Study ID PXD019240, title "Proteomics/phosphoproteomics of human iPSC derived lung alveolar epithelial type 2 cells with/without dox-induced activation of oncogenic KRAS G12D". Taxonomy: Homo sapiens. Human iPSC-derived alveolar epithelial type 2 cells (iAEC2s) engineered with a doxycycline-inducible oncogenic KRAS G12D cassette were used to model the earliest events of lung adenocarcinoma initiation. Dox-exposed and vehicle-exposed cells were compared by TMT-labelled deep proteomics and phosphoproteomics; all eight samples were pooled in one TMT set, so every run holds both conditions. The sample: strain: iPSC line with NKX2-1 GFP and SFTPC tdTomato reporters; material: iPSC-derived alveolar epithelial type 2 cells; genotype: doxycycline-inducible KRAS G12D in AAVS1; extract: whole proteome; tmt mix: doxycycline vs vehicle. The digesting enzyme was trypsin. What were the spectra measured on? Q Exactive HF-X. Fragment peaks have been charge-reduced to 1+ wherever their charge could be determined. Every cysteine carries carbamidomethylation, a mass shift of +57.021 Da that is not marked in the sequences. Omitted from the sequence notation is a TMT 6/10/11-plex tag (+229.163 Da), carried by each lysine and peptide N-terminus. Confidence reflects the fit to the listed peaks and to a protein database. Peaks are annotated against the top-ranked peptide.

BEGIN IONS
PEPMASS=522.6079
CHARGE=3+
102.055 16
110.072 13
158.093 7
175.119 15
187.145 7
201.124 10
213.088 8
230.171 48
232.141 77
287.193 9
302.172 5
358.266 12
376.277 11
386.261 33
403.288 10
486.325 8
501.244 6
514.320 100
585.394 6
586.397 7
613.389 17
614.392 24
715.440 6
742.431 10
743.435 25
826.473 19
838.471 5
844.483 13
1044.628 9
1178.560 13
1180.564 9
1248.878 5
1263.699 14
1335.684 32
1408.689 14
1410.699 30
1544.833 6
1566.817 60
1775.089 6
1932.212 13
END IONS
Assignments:
  175.119 y1 +R
  232.141 y2 +G
  501.244 y5 +PGD
  1180.564 y11
  287.193 b1 +G
  386.261 b2 +V
  514.320 b3 +Q
  613.389 b4 +V
  158.093 y1-NH3
  358.266 a2
  486.325 a3
  585.394 a4
  302.172 TIS internal
  230.171 cleaved tag
Interpretation: GVQVETISPGDGR with a sodium ion in place of a proton (+21.982 Da); the site is not settled [90%]
Protein match: Peptidyl-prolyl cis-trans isomerase FKBP1A (FKBP1A, P62942); Protein positions: 2-14; Observed mass: 1564.802 Da